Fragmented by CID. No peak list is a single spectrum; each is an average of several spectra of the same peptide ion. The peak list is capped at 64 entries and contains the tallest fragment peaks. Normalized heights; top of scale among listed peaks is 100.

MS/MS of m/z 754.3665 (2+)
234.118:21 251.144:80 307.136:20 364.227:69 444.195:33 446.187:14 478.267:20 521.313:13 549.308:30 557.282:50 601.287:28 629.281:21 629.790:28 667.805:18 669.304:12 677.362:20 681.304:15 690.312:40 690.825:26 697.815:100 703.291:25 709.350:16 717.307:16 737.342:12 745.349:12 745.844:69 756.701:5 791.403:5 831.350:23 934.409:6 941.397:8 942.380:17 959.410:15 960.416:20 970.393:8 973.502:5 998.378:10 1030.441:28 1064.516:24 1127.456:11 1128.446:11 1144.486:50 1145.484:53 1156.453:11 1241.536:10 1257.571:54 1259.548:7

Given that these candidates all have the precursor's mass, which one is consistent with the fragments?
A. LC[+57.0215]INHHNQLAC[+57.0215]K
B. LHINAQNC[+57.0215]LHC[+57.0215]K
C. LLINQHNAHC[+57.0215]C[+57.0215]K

Choice B, LHINAQNC[+57.0215]LHC[+57.0215]K. Looking at matched b and y ions, we get 4 for A, 20 for B and 4 for C.

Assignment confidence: secure, 99%
Ion assignments: 697.815 is y_11²⁺, 251.144 is b_2, 364.227 is b_3, 745.844 is prec-NH3²⁺, 1257.571 is y_10, 1145.484 is y_9 M+1, 1144.486 is y_9, 557.282 is y_4, 444.195 is y_3, 549.308 is b_5, 1030.441 is y_8, 629.790 is y_10²⁺ M+1, 601.287 is b_10²⁺, 1064.516 is b_9, 831.350 is y_6, 629.281 is y_10²⁺, 307.136 is y_2, 677.362 is b_6, 478.267 is b_4, 942.380 is y_7-NH3, 717.307 is y_5, 681.304 is b_11²⁺, 959.410 is y_7, 521.313 is a_5, 745.349 is prec-H2O²⁺, 1127.456 is y_9-NH3, 1128.446 is y_9-NH3 M+1, 934.409 is b_8-NH3, 791.403 is b_7